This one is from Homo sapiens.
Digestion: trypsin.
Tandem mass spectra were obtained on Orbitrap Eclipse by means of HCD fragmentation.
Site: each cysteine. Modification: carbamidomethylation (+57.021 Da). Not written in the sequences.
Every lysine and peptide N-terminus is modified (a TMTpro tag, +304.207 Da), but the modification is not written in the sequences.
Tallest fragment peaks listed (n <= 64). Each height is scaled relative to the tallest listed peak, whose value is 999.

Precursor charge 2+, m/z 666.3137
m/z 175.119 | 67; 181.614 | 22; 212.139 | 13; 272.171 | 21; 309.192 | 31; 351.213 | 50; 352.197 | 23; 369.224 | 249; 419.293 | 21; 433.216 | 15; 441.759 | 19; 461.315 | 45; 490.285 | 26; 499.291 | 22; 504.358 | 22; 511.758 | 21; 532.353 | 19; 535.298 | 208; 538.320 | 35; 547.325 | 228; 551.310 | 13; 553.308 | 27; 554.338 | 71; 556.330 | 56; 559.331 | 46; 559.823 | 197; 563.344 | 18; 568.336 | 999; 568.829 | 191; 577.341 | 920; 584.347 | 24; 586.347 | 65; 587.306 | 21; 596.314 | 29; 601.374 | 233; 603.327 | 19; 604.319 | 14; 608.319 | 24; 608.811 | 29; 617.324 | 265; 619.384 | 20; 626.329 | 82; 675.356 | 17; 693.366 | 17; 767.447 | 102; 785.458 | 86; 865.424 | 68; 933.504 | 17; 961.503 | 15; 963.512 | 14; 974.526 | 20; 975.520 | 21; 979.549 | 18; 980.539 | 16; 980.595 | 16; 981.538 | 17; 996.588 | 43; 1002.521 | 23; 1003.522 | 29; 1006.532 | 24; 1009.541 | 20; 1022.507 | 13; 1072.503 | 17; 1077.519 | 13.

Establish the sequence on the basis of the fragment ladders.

The precursor at m/z 666.3137, charge 2+, has a neutral mass of 1330.613 Da.

y ladder from the C-terminus, baseline water + proton = 19.018:
y1 175.119: +156.101 = R
y2 272.171: +97.052 = P
y3 369.224: +97.053 = P
From the end of the y ladder to the whole peptide (MH+): 962.40 = a gap, left open

Reading the b ions from the N-terminus, with a proton (1.007) as the start:
b1 461.315: +460.308 = R with the terminal +304.21
b2 532.353: +71.038 = A

Joining the ladders at b 532.353 and y 369.224: 431.05 = a gap, left open

Partial sequence: RA<431.05>PPR.

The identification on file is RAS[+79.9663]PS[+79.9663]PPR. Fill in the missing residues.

S[+79.9663]PS[+79.9663] accounts for the 431.05 gap (calc. 431.049).
Peptide mass: 1330.612 Da (calculated).

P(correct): 0.99
Identified fragments:
175.119  y1
272.171  y2
351.213  y3-H2O
352.197  y3-NH3
369.224  y3
433.216  b5-H3PO4++
461.315  b1
504.358  a2
532.353  b2
535.298  y5-H3PO4
601.374  b3-H3PO4
617.324  parent-H3PO4++
865.424  b5-H3PO4